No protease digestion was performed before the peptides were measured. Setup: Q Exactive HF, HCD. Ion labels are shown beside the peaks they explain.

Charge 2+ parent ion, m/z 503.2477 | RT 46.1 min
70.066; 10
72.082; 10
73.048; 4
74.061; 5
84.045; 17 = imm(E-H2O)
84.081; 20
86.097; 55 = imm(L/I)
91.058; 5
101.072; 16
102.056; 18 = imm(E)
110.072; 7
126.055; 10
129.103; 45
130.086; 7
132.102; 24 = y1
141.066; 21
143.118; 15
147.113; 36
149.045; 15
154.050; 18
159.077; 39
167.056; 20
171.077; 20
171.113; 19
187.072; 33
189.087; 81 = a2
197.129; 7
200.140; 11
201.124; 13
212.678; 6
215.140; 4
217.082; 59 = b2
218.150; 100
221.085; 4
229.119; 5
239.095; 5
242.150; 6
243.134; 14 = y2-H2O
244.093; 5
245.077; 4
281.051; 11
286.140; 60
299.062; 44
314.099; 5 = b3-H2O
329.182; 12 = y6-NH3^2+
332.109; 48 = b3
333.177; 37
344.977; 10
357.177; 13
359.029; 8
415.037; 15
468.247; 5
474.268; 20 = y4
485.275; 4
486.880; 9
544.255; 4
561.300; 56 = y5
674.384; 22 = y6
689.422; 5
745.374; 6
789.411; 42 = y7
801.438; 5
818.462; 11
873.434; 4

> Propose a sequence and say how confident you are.
SEDLSGREL - very high, 99%

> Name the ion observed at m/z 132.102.
m/z 132.102 corresponds to y1, i.e. the last residue (L), charge 1+.

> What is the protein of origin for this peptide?
Dual specificity protein kinase TTK (TTK, P33981), residues 3 to 11.